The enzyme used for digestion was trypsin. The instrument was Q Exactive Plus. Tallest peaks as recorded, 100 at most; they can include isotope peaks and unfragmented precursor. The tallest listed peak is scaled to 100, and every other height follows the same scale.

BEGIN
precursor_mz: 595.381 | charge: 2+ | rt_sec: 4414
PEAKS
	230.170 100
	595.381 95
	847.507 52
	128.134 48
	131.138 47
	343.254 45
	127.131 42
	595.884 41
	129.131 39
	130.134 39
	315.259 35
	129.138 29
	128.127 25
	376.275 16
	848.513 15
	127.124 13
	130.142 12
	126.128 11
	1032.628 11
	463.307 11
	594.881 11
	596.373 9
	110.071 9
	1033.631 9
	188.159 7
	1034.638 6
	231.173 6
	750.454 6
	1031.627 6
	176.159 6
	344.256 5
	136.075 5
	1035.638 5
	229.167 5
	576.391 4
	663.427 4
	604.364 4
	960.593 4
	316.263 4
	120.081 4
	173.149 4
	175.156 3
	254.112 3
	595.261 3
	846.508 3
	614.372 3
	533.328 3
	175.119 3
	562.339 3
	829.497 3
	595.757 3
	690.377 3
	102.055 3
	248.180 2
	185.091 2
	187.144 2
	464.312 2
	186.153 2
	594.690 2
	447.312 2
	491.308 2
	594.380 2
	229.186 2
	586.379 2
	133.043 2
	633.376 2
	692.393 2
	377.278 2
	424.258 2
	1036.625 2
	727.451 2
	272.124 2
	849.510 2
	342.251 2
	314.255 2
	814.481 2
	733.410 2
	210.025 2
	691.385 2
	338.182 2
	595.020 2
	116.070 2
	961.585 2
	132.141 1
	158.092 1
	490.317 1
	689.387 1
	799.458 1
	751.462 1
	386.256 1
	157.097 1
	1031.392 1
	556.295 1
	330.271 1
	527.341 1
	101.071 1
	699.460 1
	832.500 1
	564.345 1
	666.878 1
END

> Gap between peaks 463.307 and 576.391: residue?
That is a gap of 113.084, so it matches leucine or isoleucine (L/I) (residue mass 113.084).

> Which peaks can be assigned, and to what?
376.28 y1 +K(tmt), 463.31 y2 +S, 576.39 y3 +L, 663.43 y4 +S, 750.45 y5 +S, 847.51 y6 +P, 424.26 y6++, 343.25 b1 +(tmt)-L, 527.34 b3 +PS, 614.37 b4 +S, 727.45 b5 +L, 814.48 b6 +S, 829.50 y6-H2O, 315.26 a1, 699.46 a5, 586.38 precursor-H2O++, 595.38 precursor++, 157.10 internal PS-CO, 185.09 internal PS, 254.11 internal PSS-H2O, 272.12 internal PSS, 230.17 cleaved tag, 126.13 tag reporter, 127.12 tag reporter, 127.13 tag reporter, 128.13 tag reporter, 128.13 tag reporter, 129.13 tag reporter, 129.14 tag reporter, 130.13 tag reporter, 130.14 tag reporter, 131.14 tag reporter, 132.14 tag reporter isotope, 231.17 cleaved tag isotope, 316.26 a1 isotope, 344.26 b1 isotope, 377.28 y1 isotope, 464.31 y2 isotope, 595.88 precursor++ isotope, 751.46 y5 isotope, 848.51 y6 isotope, 849.51 y6 2nd isotope

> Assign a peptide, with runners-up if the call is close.
(tmt)-LPSSLSK(tmt) 0.99

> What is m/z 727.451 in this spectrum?
m/z 727.451 is assigned as b5, that is, the first 5 residues (LPSSL), charge 1+.

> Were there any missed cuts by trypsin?
The peptide contains none.

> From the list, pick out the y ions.
y1, y2, y3, y4, y5 and y6.

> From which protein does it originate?
Centrosomal protein 126 (CEP126, A0A8P0NGK2), residues 177 to 183; number of other genes with the same peptide: 5.